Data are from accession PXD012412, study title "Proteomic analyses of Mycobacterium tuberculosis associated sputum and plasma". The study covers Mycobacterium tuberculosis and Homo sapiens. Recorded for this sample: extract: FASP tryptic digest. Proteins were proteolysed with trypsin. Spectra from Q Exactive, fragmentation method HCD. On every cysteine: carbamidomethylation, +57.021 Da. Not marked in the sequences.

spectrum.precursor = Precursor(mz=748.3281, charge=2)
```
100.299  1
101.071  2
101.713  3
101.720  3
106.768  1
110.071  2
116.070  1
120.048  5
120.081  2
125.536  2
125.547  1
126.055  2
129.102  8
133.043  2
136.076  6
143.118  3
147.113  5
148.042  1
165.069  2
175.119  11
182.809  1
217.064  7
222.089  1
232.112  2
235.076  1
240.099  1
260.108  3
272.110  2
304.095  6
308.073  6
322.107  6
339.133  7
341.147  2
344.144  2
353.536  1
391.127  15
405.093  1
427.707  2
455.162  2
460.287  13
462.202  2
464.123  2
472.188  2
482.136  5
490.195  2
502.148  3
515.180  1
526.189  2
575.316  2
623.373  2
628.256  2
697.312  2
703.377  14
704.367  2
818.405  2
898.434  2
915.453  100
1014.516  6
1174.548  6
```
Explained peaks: y1 at 175.119 | y4 at 460.287 | y5 at 575.316 | y6 at 703.377 | y7 at 818.405 | y8 at 915.453 | y9 at 1014.516 | y10 at 1174.548 | b3 at 322.107 | b4 at 482.136 | y8-17 at 898.434 | b3-18 at 304.095 | b4-18 at 464.123 | SM[Oxidation]-18 internal at 217.064 | CV-28 internal at 232.112 | SM[Oxidation] internal at 235.076 | CV internal at 260.108 | M[Oxidation]C internal at 308.073 | PDQ internal at 341.147 | CVPD internal at 472.188 | PDQDTA internal at 628.256 | imm(Q) at 101.071 | imm(C(cam)) at 133.043
Sequence: SSM[Oxidation]CVPDQDTAIR - 99%
Mods: oxidation on M3 | Elemental formula: C58H98N18O24S2 | Monoisotopic mass: 1494.6443 Da | Mass error: -1.8 ppm | Share of listed intensity explained: 67% | Cleavages seen: 8 of 12 | Measured neutral mass: 1494.642 Da | Termini: one end was not made by the enzyme